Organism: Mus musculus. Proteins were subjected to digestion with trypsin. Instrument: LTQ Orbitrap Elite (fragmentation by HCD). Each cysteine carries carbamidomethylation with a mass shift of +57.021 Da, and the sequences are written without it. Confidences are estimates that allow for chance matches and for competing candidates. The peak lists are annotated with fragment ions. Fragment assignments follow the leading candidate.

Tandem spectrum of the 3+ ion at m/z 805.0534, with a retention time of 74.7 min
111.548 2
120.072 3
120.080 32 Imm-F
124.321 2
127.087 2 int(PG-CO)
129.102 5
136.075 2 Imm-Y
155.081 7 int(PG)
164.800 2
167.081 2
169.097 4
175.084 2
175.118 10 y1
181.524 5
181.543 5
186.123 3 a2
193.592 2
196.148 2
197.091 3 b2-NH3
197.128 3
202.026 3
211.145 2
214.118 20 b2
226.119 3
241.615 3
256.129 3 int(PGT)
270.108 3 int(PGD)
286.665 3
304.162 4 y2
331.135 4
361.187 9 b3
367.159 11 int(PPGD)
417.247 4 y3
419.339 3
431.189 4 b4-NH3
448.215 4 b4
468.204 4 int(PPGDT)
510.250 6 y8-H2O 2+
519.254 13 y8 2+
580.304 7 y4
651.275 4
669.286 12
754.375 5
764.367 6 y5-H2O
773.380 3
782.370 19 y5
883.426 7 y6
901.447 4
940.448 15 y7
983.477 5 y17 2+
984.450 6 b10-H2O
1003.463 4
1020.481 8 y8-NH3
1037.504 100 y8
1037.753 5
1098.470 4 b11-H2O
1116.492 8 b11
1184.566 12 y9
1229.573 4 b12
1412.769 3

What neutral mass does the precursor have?
Multiplying (m/z − 1.00728) by 3 gives a neutral mass of 2412.138 Da.

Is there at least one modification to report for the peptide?
Modified: yes (oxidation on W17).

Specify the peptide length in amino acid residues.
It has 21 residues.

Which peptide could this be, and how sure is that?
VNFSPPGDTSNLFPGTW(ox)YLER (probable, 90%)

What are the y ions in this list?
y1, y2, y3, y4, y5, y6, y7, y8, y9 and y17.

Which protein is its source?
Hydroxymethylglutaryl-CoA synthase, mitochondrial (Hmgcs2, P54869), residues 474 to 494.